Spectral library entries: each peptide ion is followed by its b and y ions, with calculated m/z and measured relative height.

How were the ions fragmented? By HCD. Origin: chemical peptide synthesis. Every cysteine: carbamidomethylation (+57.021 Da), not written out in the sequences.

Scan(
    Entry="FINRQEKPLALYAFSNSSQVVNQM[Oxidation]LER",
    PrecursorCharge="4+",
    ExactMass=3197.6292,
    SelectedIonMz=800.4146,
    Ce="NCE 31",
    mz=[175.119,261.160,304.162,403.695,417.246,453.229,515.624,531.304,563.822,564.281,599.341,655.883,659.362,660.683,689.693,692.340,737.414,754.362,765.402,772.933,788.405,806.383,846.467,889.983,905.451,916.500,947.005,990.521,1004.519,1034.036,1098.066,1126.637,1132.578,1147.600,1197.674],
    intensity=[27,7,16,12,16,11,3,3,4,20,8,19,3,31,3,25,29,3,10,53,29,100,36,25,98,24,35,15,48,18,36,4,18,10,8],
    ann=["y1","b2","y2","y6(2+)","y3","y7(2+)","b13(3+)","b4","b9(2+)","y4","b10(2+)","b11(2+)","b5","b17(3+)","b18(3+)","y5","b12(2+)","y13(2+)","b20(3+)","b13(2+)","b6","y6","b14(2+)","b15(2+)","y7","b7","b16(2+)","b17(2+)","y8","b18(2+)","b19(2+)","b9","y9","b20(2+)","b10"]
)

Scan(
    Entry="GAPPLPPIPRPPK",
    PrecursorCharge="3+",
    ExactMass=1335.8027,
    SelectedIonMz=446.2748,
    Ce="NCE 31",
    mz=[129.066,147.113,226.119,244.166,297.690,341.218,402.758,436.255,451.285,497.319,507.827,556.353,594.372,604.879,707.456,804.509,901.562],
    intensity=[4,2,2,2,10,5,8,2,98,1,2,2,100,12,4,20,18],
    ann=["b2","y1","b3","y2","y5(2+)","y3","y7(2+)","b5","y8(2+)","y4","y9(2+)","y10(2+)","y5","y11(2+)","y6","y7","y8"]
)

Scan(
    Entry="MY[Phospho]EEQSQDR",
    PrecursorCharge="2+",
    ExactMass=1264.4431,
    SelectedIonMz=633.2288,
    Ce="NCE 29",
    mz=[175.119,290.146,375.077,418.204,504.120,505.237,762.338,891.380,1134.410],
    intensity=[24,17,92,15,41,52,48,100,60],
    ann=["y1","y2","b2","y3","b3","y4","y6","y7","y8"]
)

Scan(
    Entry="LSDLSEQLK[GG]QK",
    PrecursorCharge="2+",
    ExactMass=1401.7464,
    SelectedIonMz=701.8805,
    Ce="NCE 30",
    mz=[147.113,201.123,275.171,316.150,429.234,487.767,516.266,517.309,544.309,601.822,630.393,645.338,758.452,773.368,886.452,887.495,974.527,1087.611,1128.589,1202.638,1256.648,1289.670],
    intensity=[12,28,14,77,8,5,4,41,6,11,28,18,25,7,4,38,100,16,3,24,2,11],
    ann=["y1","b2","y2","b3","b4","y7(2+)","b5","y3","y8(2+)","y9(2+)","y4","y10(2+)","y5","b7","b8","y6","y7","y8","b9","y9","b10","y10"]
)

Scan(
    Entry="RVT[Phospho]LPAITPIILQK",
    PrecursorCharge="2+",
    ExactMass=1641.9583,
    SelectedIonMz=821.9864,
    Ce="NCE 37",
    mz=[147.113,275.171,388.255,501.340,550.275,711.476,718.365,831.449,932.497,1093.698,1142.633],
    intensity=[83,76,100,46,54,39,73,86,57,32,81],
    ann=["y1","y2","y3","y4","b4","y6","b6","b7","b8","y10","b10"]
)

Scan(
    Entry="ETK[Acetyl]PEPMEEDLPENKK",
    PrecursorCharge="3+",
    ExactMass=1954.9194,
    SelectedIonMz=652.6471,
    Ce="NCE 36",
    mz=[147.113,201.105,231.098,275.208,308.177,362.679,364.719,389.251,401.203,498.256,518.293,551.275,615.346,616.795,627.298,665.321,728.430,778.369,843.457,855.392,863.422,972.500,1101.542,1232.583,1329.635],
    intensity=[9,24,4,8,13,1,2,18,15,1,7,2,100,4,9,64,33,8,19,3,3,22,28,14,29],
    ann=["y1","b3(2+)","b2","y2","y5(2+)","b6(2+)","y6(2+)","y3","b3","b4","y4","y9(2+)","y5","y10(2+)","b5","y11(2+)","y6","y13(2+)","y7","b7","y14(2+)","y8","y9","y10","y11"]
)

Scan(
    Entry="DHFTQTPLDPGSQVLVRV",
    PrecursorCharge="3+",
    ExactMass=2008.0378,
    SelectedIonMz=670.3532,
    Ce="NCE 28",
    mz=[118.086,253.093,274.187,357.237,365.661,373.256,400.162,414.188,470.730,477.790,486.340,501.209,528.243,535.304,576.770,585.408,605.280,629.268,640.372,648.796,712.826,713.467,730.315,762.360,800.499,857.520,940.452,954.573,1055.479,1069.600,1182.684],
    intensity=[2,8,13,1,3,9,9,4,1,100,24,6,2,11,2,18,1,13,10,1,2,9,43,3,8,12,8,48,29,10,2],
    ann=["y1","b2","y2","y6(2+)","b6(2+)","y3","b3","b7(2+)","b8(2+)","y9(2+)","y4","b4","b9(2+)","y10(2+)","b10(2+)","y5","b11(2+)","b5","y12(2+)","b12(2+)","b13(2+)","y6","b6","b14(2+)","y7","y8","b8","y9","b9","y10","y11"]
)

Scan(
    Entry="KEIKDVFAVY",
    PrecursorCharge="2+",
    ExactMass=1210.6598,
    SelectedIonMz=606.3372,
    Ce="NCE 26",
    mz=[182.081,258.145,281.150,352.187,371.229,430.747,466.266,499.255,499.324,515.800,598.324,614.351,713.419,841.445,860.488,931.525,954.529,1030.593,1083.572],
    intensity=[29,2,29,2,13,2,42,1,4,100,4,3,8,1,9,41,3,19,4],
    ann=["y1","b2","y2","y3","b3","b7(2+)","b8(2+)","y4","b4","b9(2+)","y5","b5","b6","y7","b7","b8","y8","b9","y9"]
)

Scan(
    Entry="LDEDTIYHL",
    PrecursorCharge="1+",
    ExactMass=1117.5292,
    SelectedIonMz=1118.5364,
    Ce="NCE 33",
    mz=[229.118,269.161,358.161,432.224,473.188,574.235,646.356,687.320,987.442],
    intensity=[13,100,8,45,14,34,8,12,14],
    ann=["b2","y2","b3","y3","b4","b5","y5","b6","b8"]
)

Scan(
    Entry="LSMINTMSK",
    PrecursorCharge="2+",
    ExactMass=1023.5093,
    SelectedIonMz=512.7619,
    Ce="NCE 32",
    mz=[147.113,201.123,234.145,332.164,347.184,365.185,412.704,466.233,580.276,693.360,824.400,911.432],
    intensity=[4,36,13,5,1,12,4,16,53,61,79,100],
    ann=["y1","b2","y2","b3","y6(2+)","y3","y7(2+)","y4","y5","y6","y7","y8"]
)

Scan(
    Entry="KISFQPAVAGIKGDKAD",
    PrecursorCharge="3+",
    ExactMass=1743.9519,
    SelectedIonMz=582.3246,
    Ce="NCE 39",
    mz=[134.045,205.082,242.186,302.676,317.164,329.218,333.177,351.203,386.721,402.217,437.735,448.204,476.287,500.285,505.225,522.788,571.314,604.345,633.320,746.404,772.435,803.426,871.504,874.463,973.531,999.562,1044.568,1141.621],
    intensity=[36,20,24,32,12,8,20,32,8,4,12,4,20,24,40,4,20,100,80,16,44,40,8,68,20,4,12,68],
    ann=["y1","y2","b2","b5(2+)","y6(2+)","b3","y3","b6(2+)","b7(2+)","y8(2+)","y9(2+)","y4","b4","b10(2+)","y5","y11(2+)","y12(2+)","b5","y6","y7","b7","y8","b8","y9","y10","b10","y11","y12"]
)

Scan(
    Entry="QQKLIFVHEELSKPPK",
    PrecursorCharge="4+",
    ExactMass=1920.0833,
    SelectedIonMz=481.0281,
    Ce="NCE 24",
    mz=[341.218,437.575,532.790,556.345,582.325,655.859],
    intensity=[50,25,100,25,50,100],
    ann=["y3","y11(3+)","y9(2+)","y5","y10(2+)","y11(2+)"]
)

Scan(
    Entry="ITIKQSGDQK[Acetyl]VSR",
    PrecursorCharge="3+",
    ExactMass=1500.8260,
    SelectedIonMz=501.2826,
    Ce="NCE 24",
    mz=[175.119,215.139,262.151,266.166,330.195,361.219,387.709,416.220,422.232,456.318,459.736,486.261,523.765,531.325,571.314,584.377,587.812,620.848,644.354,659.383,664.364,671.409,694.878,728.430,774.410,831.432,843.457,918.464,971.516,1046.522,1141.621],
    intensity=[4,29,24,4,9,41,4,1,5,1,2,4,2,30,18,2,28,2,100,11,1,3,93,3,4,3,12,5,5,6,1],
    ann=["y1","b2","y2","y4(2+)","y5(2+)","y3","y6(2+)","y7(2+)","b8(2+)","b4","y8(2+)","b9(2+)","y9(2+)","y4","b10(2+)","b5","y10(2+)","b11(2+)","y11(2+)","y5","b12(2+)","b6","y12(2+)","b7","y6","y7","b8","y8","b9","y9","b10"]
)